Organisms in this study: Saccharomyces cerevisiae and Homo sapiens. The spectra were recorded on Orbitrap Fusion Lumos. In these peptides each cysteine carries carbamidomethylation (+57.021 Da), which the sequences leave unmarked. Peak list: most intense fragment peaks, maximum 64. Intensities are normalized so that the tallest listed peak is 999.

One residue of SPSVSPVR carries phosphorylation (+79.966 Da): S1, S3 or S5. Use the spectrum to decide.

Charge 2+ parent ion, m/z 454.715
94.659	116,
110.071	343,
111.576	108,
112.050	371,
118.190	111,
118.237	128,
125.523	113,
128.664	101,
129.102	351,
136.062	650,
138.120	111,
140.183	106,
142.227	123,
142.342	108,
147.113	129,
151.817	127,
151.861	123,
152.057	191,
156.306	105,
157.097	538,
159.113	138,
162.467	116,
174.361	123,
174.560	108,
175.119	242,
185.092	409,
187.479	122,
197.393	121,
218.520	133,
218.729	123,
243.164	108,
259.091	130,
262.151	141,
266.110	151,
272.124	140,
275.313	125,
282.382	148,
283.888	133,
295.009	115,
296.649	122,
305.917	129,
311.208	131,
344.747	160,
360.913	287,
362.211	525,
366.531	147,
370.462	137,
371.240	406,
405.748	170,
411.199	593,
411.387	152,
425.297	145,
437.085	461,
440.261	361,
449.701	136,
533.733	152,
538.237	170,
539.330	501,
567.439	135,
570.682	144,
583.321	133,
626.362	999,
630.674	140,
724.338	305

The location is S5: SPSVS[+79.9663]PVR. Fits S5, not S3: b3 at 272.124 and y4 at 538.237. With the modification on S5 there is a fit to b2 at 185.092, y7^2 at 411.199 and y6 at 724.338; with it on S1 there is not.

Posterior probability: 99%
Interpreted peaks: 157.097 -> a2 | 175.119 -> y1 | 185.092 -> b2 | 272.124 -> b3 | 362.211 -> y7-H3PO4^2 | 371.240 -> y3 | 411.199 -> y7^2 | 440.261 -> y4-H3PO4 | 538.237 -> y4 | 539.330 -> y5-H3PO4 | 626.362 -> y6-H3PO4 | 724.338 -> y6